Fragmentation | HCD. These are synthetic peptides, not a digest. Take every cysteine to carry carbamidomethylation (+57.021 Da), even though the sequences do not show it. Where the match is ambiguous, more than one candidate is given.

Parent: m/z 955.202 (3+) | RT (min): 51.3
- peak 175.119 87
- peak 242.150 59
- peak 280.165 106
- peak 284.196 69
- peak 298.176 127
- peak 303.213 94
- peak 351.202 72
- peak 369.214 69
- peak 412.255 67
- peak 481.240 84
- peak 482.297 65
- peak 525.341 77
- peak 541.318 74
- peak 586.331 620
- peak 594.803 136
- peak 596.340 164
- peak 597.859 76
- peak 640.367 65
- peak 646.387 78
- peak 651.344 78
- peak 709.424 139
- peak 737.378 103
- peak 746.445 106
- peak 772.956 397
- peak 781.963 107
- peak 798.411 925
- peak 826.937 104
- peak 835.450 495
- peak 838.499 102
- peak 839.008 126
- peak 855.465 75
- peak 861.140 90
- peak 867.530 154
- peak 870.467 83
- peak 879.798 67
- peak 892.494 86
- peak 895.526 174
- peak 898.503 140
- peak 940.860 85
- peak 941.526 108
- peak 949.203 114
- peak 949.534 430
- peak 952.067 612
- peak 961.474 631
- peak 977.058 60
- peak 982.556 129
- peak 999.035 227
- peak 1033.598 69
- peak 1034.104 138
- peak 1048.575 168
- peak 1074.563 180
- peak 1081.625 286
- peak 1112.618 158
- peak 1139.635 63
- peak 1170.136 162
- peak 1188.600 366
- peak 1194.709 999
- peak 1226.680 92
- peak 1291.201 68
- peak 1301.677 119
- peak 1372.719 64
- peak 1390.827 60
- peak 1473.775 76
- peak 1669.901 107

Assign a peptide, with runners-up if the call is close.
#1 GILQLDKVDVIPVTAINLYPDGPEKR (secure)

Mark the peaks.
175.119  y1
242.150  int LQ
280.165  int PVT-18
284.196  b3
298.176  int PVT
303.213  y2
369.214  int PVTA
412.255  b4
481.240  y8^2+
482.297  int PVTAI
525.341  b5
541.318  b10^2+
586.331  y5
594.803  y10^2+
596.340  int PVTAIN
597.859  b11^2+
640.367  b6
646.387  b12^2+
651.344  y11^2+
746.445  b14^2+
772.956  b15-18^2+
781.963  b15^2+
798.411  y7
826.937  y15-17^2+
835.450  y15^2+
838.499  b16^2+
839.008  b16^2+ isotope
867.530  b8
895.526  b17^2+
898.503  y24^3+
941.526  y17^2+
949.203  prec-18^3+
949.534  prec-17^3+
952.067  b18^2+
961.474  y8
982.556  b9
999.035  y18^2+
1033.598  b19^2+
1034.104  b19^2+ isotope
1048.575  y19^2+
1074.563  y9
1081.625  b10
1112.618  y20^2+
1139.635  b21^2+
1170.136  y21^2+
1188.600  y10
1194.709  b11
1226.680  y22^2+
1301.677  y11
1372.719  y12
1390.827  b13
1473.775  y13
1669.901  y15